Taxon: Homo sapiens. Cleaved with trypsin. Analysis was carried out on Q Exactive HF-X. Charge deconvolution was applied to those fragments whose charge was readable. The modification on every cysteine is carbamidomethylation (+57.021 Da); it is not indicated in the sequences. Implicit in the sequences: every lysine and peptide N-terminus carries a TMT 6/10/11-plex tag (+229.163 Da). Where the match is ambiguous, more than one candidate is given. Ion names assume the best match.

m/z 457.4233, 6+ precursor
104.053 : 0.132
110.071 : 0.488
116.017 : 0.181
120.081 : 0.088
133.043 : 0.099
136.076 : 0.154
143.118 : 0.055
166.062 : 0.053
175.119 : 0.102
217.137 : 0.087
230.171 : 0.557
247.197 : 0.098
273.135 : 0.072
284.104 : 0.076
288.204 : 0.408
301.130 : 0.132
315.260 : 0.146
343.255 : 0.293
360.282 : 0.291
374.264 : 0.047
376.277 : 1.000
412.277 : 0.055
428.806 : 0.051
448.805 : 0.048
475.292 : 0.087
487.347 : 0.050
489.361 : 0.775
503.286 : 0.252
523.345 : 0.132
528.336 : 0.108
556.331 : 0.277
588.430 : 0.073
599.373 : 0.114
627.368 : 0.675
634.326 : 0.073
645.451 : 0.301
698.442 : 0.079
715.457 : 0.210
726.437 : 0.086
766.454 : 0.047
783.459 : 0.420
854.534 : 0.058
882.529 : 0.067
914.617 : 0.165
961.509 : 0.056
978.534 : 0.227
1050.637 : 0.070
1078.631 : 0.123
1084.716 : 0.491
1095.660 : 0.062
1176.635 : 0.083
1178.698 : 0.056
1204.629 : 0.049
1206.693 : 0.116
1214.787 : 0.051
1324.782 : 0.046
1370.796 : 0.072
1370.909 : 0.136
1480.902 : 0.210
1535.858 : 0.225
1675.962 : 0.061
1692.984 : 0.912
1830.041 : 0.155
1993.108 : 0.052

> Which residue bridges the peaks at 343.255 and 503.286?
Peak-to-peak difference 160.031; matches cysteine (C) with carbamidomethylation, residue mass 160.031.

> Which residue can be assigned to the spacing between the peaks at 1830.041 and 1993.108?
The gap equals 163.067 and corresponds to tyrosine (Y), which has a residue mass of 163.063.

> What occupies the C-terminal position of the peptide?
K (lysine).

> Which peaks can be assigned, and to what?
y1 +K 376.277; y2 +L 489.361; y4 +PE 715.457; y8 1480.902; y10 +PD 1692.984; y11 +H 1830.041; y12 +Y 1993.108; b1 +L 343.255; b2 +C 503.286; b3 +M 634.326; y10-17 1675.962; a1 315.260; a2 475.292; int. YH-28 273.135; int. YH 301.130; int. DKHR 766.454; int. PDKHRD 978.534; imm(M) 104.053; imm(H) 110.071; imm(C(cam)) 133.043; imm(Y) 136.076; cleaved tag 230.171

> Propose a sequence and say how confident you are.
LCMLYHPDKHRDPELK - very high

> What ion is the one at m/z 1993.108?
At m/z 1993.108: y12, corresponding to the last 12 residues (YHPDKHRDPELK), charge 1+.